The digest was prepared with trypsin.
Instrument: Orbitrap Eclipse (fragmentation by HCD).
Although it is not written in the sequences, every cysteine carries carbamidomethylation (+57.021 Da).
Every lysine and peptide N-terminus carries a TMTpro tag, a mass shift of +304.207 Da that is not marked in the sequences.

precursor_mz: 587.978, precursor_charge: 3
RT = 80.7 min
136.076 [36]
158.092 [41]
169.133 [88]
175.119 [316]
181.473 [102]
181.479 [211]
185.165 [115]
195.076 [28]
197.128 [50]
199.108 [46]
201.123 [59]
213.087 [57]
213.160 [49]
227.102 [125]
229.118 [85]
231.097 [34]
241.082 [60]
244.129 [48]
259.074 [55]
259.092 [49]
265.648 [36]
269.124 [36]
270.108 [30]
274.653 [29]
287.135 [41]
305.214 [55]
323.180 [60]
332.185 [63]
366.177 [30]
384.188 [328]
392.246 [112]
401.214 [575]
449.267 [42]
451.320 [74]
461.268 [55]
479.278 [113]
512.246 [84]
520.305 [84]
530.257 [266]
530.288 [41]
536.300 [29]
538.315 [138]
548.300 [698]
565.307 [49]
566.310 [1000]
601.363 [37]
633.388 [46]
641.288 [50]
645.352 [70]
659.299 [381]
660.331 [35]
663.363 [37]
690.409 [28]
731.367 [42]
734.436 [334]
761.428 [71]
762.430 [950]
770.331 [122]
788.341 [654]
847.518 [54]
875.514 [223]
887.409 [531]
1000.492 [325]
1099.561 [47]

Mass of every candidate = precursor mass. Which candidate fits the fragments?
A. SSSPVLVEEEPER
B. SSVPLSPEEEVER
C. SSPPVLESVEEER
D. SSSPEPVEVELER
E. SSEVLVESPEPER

It is A, SSSPVLVEEEPER. The number of matched b and y ions is 14 for A, 5 for B, 3 for C, 8 for D and 5 for E.

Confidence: 0.99
Peak assignments: {"566.310": "b_3", "762.430": "b_5", "548.300": "b_3-H2O", "788.341": "y_6", "401.214": "y_3", "887.409": "y_7", "659.299": "y_5", "734.436": "a_5", "384.188": "y_3-NH3", "1000.492": "y_8", "175.119": "y_1", "530.257": "y_4", "875.514": "b_6", "538.315": "a_3", "227.102": "int EP", "770.331": "y_6-H2O", "185.165": "int VL-CO", "479.278": "b_2", "392.246": "b_1", "169.133": "int PV-CO", "229.118": "int VE", "512.246": "y_4-H2O", "645.352": "b_4-H2O", "241.082": "int EE-H2O", "201.123": "int VE-CO", "461.268": "b_2-H2O", "305.214": "intact tag", "847.518": "a_6", "641.288": "y_5-H2O", "197.128": "int PV", "213.160": "int VL", "259.092": "int EE", "1099.561": "y_9", "199.108": "int EP-CO", "158.092": "y_1-NH3", "287.135": "y_2-NH3", "663.363": "b_4", "231.097": "int EE-CO"}